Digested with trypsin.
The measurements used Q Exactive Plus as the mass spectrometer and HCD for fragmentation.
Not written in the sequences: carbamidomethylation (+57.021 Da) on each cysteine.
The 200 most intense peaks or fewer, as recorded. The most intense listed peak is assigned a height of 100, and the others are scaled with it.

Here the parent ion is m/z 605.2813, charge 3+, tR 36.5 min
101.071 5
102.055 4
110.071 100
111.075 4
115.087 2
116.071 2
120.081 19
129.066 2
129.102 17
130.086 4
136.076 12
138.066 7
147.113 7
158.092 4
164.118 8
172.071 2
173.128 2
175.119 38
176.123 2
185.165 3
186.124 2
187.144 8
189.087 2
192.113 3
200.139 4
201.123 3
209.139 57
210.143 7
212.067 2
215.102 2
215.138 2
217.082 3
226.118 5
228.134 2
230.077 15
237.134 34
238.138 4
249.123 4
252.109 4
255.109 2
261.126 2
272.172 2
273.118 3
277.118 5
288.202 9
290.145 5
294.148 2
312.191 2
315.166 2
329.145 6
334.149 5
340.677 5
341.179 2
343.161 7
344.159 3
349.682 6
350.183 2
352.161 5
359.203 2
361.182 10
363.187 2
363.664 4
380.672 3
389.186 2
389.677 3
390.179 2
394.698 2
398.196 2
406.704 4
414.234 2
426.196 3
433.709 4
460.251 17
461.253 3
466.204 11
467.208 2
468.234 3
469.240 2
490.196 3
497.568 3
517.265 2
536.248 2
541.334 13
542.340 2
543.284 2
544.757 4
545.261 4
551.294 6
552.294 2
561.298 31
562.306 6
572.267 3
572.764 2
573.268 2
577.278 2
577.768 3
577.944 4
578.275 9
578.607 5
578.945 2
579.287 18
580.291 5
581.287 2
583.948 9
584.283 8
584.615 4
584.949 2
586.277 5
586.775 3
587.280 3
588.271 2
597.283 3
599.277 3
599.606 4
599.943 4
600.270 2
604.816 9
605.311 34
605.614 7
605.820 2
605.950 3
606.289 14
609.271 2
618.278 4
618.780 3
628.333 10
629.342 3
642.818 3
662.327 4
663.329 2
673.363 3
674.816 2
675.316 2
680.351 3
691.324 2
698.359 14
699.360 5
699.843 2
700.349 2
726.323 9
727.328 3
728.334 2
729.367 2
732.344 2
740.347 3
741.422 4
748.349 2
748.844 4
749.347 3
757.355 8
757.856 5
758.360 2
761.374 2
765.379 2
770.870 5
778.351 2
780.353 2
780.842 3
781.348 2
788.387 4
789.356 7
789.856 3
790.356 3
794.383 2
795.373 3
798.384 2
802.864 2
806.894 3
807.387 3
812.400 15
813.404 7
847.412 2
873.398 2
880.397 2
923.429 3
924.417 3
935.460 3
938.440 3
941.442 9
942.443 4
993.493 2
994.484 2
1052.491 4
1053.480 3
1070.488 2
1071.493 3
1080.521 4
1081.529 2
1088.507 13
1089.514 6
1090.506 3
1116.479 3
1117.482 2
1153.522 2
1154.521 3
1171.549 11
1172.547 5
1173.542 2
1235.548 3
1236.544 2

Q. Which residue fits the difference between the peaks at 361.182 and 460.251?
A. Gap 99.069: valine (V), residue mass 99.068.

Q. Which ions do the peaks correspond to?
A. y1 +R (175.119), y2 +D (290.145), y3 +A (361.182), y4 +V (460.251), y5 +T (561.298), y6 +H (698.359), y6 2+ (349.682), y7 +N (812.400), y7 2+ (406.704), y8 +E (941.442), y9 +F (1088.507), y9 2+ (544.757), y10 +M[+15.9949] (1235.548), y10 2+ (618.278), y11 2+ +I (674.816), y13 2+ +DN (789.356), b2 +HV (237.134), b3 +D (352.161), b4 +N (466.204), b5 +I (579.287), b6 +M[+15.9949] (726.323), b6 2+ (363.664), b7 +F (873.398), b9 +EN (1116.479), y1-NH3 (158.092), y2-NH3 (273.118), y3-NH3 (344.159), y5-H2O (543.284), y6-H2O (680.351), y6-H2O 2+ (340.677), y7-H2O (794.383), y7-NH3 (795.373), y8-H2O (923.429), y8-NH3 (924.417), y9-NH3 (1071.493), y9-NH3 2+ (536.248), y10-CH4SO (1171.549), y10-CH4SO 2+ (586.277), y10-H2O 2+ (609.271), y11-CH4SO 2+ (642.818), y13-CH4SO 2+ (757.355), y13-H2O 2+ (780.353), y13-NH3 2+ (780.842), b3-H2O (334.149), b6-CH4SO (662.327), b8-CH4SO (938.440), a2 (209.139), a5 (551.294), p-CH4SO 3+ (583.948), p-H2O 3+ (599.277), p-NH3 3+ (599.606), int(TV-CO) (173.128), int(NI-CO) (200.139), int(TV) (201.123), int(VD) (215.102), int(NI) (228.134), int(DN) (230.077), int(FE-CO) (249.123), int(NH) (252.109), int(IM[+15.9949]) (261.126), int(FE) (277.118), int(VDN) (329.145), int(DNI) (343.161), int(DNIM[+15.9949]) (490.196), immonium E (102.055), immonium H (110.071), immonium F (120.081), immonium H isotope (111.075), y1 isotope (176.123), a2 isotope (210.143), b2 isotope (238.138), y6-H2O 2+ isotope (341.179), y6 2+ isotope (350.183), y4 isotope (461.253), b4 isotope (467.208), y9 2+ isotope (545.261), a5 isotope (552.294), y5 isotope (562.306), b5 isotope (580.291), p-CH4SO 3+ isotope (584.283), p-CH4SO 3+ 2nd isotope (584.615), p-CH4SO 3+ 3rd isotope (584.949), y10-CH4SO 2+ isotope (586.775), y10-CH4SO 2+ 2nd isotope (587.280), p-NH3 3+ isotope (599.943), y10 2+ isotope (618.780), b6-CH4SO isotope (663.329), y11 2+ isotope (675.316), y6 isotope (699.360), b6 isotope (727.328), b6 2nd isotope (728.334), y13-CH4SO 2+ isotope (757.856), y13-CH4SO 2+ 2nd isotope (758.360), y13-NH3 2+ isotope (781.348), y13 2+ isotope (789.856), y13 2+ 2nd isotope (790.356), y7 isotope (813.404), y8 isotope (942.443), y9 isotope (1089.514), b9 isotope (1117.482), y10-CH4SO isotope (1172.547), y10-CH4SO 2nd isotope (1173.542), y10 isotope (1236.544)

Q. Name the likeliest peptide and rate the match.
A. HVDNIM[+15.9949]FENHTVADR
Reliability: firm, 99%

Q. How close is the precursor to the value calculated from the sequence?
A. The theoretical m/z is 605.2811, which gives an error of +0.4 ppm.

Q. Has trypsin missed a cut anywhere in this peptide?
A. Zero.